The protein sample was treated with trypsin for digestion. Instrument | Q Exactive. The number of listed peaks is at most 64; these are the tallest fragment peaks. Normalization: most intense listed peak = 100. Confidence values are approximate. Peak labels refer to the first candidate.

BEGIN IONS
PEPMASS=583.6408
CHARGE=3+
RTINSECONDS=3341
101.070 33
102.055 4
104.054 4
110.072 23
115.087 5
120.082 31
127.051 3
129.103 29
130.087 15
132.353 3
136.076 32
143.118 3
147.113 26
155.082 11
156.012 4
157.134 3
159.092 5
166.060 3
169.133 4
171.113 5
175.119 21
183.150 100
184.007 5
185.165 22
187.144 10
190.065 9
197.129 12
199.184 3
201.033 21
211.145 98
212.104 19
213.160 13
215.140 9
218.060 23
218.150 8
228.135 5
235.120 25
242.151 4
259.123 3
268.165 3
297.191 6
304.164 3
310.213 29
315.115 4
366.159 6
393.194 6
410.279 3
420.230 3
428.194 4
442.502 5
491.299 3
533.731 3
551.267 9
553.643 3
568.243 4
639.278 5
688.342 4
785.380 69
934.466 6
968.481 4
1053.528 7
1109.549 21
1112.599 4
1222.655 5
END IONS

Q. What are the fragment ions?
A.
mz,ion
104.05,Imm-M
110.07,Imm-H
129.10,y1-H2O
130.09,y1-NH3
147.11,y1
190.07,a2
212.10,internal-GGP
218.06,b2
218.15,y2
228.14,internal-LGG
268.17,internal-GPL
310.21,internal-PLV
315.12,b3
366.16,internal-PHM
393.19,y7^2
420.23,y4
428.19,b4
551.27,y5
639.28,internal-PHMMAA
785.38,y7
1109.55,y11
1222.66,y12

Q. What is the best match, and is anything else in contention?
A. GC(+57.02)PLVLGGPLPHMMAAK - 0.99

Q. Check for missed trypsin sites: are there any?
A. None were missed.

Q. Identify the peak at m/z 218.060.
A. It is b2 at m/z 218.060: the first 2 residues (GC), charge 1+.

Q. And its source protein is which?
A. Serine hydroxymethyltransferase (glyA, A0A0B7GS79, Treponema phagedenis), residues 311 to 327.